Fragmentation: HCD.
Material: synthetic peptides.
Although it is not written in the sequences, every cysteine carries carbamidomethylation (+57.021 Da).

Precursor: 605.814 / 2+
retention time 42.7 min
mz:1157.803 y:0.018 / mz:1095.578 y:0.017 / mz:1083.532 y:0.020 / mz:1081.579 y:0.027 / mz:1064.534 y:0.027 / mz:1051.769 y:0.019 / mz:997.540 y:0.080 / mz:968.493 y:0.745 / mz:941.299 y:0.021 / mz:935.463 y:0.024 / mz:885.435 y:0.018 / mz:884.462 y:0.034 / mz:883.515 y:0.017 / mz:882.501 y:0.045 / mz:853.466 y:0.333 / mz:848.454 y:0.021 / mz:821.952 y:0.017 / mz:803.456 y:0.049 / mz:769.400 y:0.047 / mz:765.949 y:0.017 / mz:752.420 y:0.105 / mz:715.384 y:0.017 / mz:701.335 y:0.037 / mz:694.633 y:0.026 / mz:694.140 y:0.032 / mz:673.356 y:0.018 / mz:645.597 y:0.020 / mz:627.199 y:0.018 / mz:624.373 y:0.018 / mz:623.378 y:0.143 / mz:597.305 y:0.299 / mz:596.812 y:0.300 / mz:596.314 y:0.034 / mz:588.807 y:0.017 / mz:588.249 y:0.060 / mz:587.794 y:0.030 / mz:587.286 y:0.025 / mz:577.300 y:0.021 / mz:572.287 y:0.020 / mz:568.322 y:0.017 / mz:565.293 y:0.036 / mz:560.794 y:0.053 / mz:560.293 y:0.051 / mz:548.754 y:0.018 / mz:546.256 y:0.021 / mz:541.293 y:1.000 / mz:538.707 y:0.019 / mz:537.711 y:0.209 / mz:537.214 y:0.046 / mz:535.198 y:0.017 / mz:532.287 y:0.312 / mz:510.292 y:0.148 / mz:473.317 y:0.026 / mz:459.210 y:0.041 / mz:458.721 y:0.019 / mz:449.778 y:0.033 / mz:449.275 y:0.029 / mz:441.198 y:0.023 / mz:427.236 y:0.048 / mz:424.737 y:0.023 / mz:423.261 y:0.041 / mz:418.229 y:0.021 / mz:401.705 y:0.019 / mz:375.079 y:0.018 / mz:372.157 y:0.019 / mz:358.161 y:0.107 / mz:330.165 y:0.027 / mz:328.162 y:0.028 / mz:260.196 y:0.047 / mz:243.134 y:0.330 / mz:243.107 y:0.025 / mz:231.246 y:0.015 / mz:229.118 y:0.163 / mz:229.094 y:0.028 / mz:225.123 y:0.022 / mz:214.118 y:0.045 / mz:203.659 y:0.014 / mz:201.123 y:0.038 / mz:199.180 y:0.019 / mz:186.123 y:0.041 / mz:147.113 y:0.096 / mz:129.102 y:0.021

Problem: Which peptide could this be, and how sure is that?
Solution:
1) ELDTEISYLK, almost certain

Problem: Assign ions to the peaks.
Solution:
y1-H2O+	129.10
y1+	147.11
int. IS	201.12
b2-H2O+	225.12
int. LD	229.12
b2+	243.13
y2+	260.20
a3+	330.17
b3+	358.16
y7-H2O++	418.23
y3+	423.26
y7++	427.24
b4-H2O+	441.20
b4+	459.21
y4+	510.29
y9-H2O++	532.29
y9++	541.29
b5+	588.25
p-H2O++	596.81
p-NH3++	597.31
y5+	623.38
b6+	701.34
y6+	752.42
y7+	853.47
y8+	968.49
y9+	1081.58

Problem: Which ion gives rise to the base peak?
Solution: m/z 541.293 is labelled y9++, which refers to the last 9 residues (LDTEISYLK), charge 2+.

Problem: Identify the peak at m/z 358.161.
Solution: The peak at m/z 358.161 comes from b3+, that is, the first 3 residues (ELD), charge 1+.

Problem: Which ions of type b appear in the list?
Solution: b2, b3, b4, b5 and b6.